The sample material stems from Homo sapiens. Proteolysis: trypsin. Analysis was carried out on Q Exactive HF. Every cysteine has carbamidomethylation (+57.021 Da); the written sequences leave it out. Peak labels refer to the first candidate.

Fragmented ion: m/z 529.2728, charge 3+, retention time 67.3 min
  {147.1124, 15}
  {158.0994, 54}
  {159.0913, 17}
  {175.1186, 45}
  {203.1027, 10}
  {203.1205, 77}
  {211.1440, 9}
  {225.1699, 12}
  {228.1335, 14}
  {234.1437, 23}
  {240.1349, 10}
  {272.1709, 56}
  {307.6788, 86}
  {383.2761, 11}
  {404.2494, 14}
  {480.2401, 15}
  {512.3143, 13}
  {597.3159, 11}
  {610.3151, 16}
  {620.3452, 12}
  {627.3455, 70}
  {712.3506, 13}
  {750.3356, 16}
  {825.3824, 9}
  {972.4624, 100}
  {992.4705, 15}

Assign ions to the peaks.
imm(W) = 159.0913, y1 = 175.1186, y2 = 272.1709, y4++ = 307.6788, b3 = 383.2761, y7++ = 480.2401, b4 = 512.3143, b5-NH3 = 610.3151, b5 = 627.3455, y5-NH3 = 712.3506, b8 = 972.4624

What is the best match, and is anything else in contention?
- RLIEDTEDWRPR (secure, 99%)